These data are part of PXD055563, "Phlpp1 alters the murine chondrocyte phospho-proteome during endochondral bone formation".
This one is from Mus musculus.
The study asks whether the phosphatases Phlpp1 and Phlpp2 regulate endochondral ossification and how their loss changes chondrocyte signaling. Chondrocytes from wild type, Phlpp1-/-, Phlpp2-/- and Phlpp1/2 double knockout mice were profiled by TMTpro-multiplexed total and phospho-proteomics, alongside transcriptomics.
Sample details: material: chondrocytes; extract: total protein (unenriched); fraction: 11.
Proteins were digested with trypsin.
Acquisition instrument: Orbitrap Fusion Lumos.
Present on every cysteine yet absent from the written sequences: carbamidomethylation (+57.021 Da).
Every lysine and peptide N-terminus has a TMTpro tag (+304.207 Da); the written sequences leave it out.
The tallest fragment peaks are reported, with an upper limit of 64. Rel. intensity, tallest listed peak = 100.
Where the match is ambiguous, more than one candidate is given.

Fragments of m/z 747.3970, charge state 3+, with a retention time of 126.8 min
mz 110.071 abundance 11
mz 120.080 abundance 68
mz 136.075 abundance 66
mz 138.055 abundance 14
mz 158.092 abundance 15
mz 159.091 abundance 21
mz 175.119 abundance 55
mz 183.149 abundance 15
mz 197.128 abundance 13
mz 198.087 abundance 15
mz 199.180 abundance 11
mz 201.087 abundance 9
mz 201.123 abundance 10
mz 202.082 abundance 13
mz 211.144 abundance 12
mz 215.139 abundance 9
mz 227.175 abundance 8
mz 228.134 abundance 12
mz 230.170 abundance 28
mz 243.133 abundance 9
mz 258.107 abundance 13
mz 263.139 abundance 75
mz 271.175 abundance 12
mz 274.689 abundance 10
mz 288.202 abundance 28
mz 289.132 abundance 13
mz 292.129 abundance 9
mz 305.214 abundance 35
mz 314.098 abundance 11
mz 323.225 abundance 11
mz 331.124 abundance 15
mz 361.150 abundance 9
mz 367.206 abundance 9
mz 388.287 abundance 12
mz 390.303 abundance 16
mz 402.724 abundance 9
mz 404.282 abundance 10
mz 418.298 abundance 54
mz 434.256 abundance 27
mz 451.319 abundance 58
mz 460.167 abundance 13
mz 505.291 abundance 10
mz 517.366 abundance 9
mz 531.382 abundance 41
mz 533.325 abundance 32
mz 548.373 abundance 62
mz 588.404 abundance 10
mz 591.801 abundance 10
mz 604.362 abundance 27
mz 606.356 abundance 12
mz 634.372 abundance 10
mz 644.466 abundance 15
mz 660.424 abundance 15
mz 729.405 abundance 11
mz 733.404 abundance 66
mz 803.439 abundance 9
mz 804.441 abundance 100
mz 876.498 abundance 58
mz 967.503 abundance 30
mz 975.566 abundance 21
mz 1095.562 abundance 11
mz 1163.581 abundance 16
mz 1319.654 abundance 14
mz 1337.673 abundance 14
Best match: EVAEAYQSVGAELNVLPF
Probability: 90%
Chemical formula: C96[13C]7H159N21[15N]2O32 | Precursor mass error: -0.2 ppm | Matched intensity: 38% | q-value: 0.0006 | Species: Mus musculus | Precursor neutral mass: 2239.169 Da | Peptide ends: one end was not made by the enzyme | Order not shown by the fragments: S8-L16, P17-F18
Explained peaks:
imm. F: 120.080
imm. Y: 136.075
internal-VGA: 228.134
internal-GAE: 258.107
y2: 263.139
tag ion: 305.214
b1: 434.256
b2: 533.325
b3: 604.362
b4: 733.404
b5: 804.441
b6: 967.503
b7: 1095.562